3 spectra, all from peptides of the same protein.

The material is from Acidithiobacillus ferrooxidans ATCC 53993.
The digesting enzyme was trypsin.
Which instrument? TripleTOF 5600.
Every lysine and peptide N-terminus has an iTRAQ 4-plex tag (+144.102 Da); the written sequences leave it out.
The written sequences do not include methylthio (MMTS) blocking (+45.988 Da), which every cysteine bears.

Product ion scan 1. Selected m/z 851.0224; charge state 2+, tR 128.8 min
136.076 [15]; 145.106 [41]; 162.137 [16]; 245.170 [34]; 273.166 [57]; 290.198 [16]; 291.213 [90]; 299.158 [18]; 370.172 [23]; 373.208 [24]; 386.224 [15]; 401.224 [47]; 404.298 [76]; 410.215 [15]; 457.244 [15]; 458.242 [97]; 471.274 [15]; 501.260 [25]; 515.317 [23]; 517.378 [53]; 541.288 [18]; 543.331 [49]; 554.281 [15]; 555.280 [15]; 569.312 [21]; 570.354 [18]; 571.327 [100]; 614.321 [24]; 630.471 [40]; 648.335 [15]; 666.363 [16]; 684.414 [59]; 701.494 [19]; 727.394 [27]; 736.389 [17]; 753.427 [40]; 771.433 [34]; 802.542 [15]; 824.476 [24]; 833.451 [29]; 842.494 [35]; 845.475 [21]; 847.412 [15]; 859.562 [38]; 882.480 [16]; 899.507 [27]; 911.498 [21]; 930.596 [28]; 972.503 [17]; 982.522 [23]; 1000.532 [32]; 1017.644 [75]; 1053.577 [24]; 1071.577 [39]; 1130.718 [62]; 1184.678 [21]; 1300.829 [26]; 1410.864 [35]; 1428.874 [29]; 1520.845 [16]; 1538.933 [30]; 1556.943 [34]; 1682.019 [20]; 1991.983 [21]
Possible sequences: {"QQGILSAGTALLLK": "secure, 99%"}
Peak annotations: 571.33 [b4]; 458.24 [b3]; 291.21 [y1]; 404.30 [y2]; 1017.64 [y9]; 1130.72 [y10]; 684.41 [b5]; 273.17 [b1]; 517.38 [y3]; 543.33 [a4]; 401.22 [b2]; 753.43 [b6-H2O]; 630.47 [y4]; 1071.58 [b10]; 859.56 [y7]; 842.49 [b7]; 1410.86 [b13]; 245.17 [a1]; 771.43 [b6]; 1000.53 [b9]; 1428.87 [y13]; 930.60 [y8]; 899.51 [b8]; 1300.83 [y12]; 1053.58 [b10-H2O]; 824.48 [b7-H2O]; 982.52 [b9-H2O]; 1184.68 [b11]; 701.49 [y5]; 882.48 [b8-NH3]; 802.54 [y6]

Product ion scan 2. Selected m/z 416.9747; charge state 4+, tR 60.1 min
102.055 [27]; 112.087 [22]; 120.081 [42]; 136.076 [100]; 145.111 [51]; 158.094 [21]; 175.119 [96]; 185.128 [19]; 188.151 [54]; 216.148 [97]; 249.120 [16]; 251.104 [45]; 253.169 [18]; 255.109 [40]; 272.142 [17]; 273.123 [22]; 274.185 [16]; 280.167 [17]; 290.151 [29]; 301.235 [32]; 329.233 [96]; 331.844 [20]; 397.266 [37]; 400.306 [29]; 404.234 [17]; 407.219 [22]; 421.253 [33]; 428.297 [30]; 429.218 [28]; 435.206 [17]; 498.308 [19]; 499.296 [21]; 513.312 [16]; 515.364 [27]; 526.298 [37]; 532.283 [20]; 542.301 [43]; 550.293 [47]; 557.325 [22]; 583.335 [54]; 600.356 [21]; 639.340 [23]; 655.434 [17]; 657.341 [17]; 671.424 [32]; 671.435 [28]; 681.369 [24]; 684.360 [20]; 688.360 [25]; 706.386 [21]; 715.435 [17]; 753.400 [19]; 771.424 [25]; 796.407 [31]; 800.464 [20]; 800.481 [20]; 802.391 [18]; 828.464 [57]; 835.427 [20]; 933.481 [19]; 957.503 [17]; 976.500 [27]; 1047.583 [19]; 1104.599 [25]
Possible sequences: {"ALVEDYDRIRDR": "secure, 99%"}
Peak annotations: 136.08 [Y immonium]; 216.15 [b1]; 175.12 [y1]; 329.23 [b2]; 188.15 [a1]; 145.11 [whole tag]; 542.30 [y4-NH3]; 301.24 [a2]; 428.30 [b3]; 400.31 [a3]; 290.15 [y2]; 429.22 [y3-NH3]; 976.50 [y7-NH3]; 102.06 [E immonium]; 112.09 [R-NH3 immonium]; 273.12 [y2-NH3]; 407.22 [y6-NH3^2+]; 158.09 [y1-NH3]; 835.43 [b6]; 331.84 [y7^3+]; 715.44 [y5]; 280.17 [y4^2+]

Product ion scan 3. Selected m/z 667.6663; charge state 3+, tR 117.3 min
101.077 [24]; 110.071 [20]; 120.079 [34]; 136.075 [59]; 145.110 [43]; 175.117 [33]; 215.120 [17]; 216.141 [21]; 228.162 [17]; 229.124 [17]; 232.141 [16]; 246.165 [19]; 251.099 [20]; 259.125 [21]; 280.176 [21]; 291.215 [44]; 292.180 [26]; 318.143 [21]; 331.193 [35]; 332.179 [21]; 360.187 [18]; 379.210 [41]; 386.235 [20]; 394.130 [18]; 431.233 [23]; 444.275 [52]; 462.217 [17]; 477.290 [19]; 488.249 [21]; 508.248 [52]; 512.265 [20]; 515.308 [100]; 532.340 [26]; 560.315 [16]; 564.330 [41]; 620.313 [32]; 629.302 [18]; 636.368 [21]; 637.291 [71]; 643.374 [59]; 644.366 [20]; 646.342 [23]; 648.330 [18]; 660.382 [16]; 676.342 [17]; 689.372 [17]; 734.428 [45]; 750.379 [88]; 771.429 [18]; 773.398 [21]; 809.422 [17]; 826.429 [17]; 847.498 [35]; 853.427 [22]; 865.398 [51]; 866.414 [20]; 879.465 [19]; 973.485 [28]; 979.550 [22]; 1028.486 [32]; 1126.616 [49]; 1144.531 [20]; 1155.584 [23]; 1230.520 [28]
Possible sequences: {"WLAQQSDYDLEEFGR": "probable, 90%"}
Peak annotations: 515.31 [b3]; 750.38 [y6]; 637.29 [y5]; 136.08 [Y immonium]; 643.37 [b4]; 508.25 [y4]; 444.28 [b2]; 865.40 [y7]; 145.11 [whole tag]; 379.21 [y3]; 331.19 [b1]; 120.08 [F immonium]; 175.12 [y1]; 1028.49 [y8]; 1230.52 [y10]; 973.49 [b7]; 771.43 [b5]; 232.14 [y2]

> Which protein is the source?
CbbBc protein (DN052_07920, A0A2W1K411).

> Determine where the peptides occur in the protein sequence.
QQGILSAGTALLLK (28-41), WLAQQSDYDLEEFGR (95-109), ALVEDYDRIRDR (563-574).

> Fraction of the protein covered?
They cover 41 of 755 residues (5%).